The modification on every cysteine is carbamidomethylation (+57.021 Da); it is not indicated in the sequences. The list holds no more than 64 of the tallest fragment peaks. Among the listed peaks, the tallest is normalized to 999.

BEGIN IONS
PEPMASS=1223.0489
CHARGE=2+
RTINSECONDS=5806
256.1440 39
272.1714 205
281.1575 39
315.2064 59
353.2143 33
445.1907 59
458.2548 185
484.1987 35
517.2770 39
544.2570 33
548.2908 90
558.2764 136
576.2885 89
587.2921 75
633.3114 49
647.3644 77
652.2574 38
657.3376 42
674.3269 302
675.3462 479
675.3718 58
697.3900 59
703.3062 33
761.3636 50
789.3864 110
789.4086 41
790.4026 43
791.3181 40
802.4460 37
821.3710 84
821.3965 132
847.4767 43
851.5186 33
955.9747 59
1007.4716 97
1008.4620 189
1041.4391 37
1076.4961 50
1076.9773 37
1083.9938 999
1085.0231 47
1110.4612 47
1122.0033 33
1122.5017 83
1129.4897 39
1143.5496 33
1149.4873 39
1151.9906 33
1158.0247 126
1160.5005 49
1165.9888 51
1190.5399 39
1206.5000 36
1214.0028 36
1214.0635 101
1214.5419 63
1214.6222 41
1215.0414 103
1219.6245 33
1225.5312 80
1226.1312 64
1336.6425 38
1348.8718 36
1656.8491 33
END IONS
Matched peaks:
y2	272.1714
y3	458.2548
y4	587.2921
y5	674.3269
y6	821.3965
y7	1007.4716
y8	1122.5017
y10	1336.6425
y17++	1083.9938
b5	576.2885
b6	675.3462
b7	789.3864
b4-H2O	445.1907
b5-H2O	558.2764
b6-H2O	657.3376
a5	548.2908
prec-H2O++	1214.0635
prec-NH3++	1214.5419
prec-NH3++ 13C	1215.0414
Matches: {"MFPSLVNCCTLDWFSEWPR": "99%"}
PTMs: only the fixed ones; Elemental formula: C111H157N27O30S3; Theoretical neutral mass: 2444.0752 Da; Precursor error: +3.3 ppm; Share of listed intensity explained: 60%; Bond coverage: 12 of 18; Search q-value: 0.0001; Neutral mass: 2444.083 Da; Residues whose order the peaks leave open: M1-F2, P3-L5, T10-L11, P18-R19

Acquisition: Species sampled: Adineta vaga. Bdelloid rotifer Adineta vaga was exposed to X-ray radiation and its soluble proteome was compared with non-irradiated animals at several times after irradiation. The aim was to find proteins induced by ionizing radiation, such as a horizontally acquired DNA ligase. The sample: material: whole animal soluble protein extract. The protease used was trypsin. Spectra were acquired on timsTOF Pro.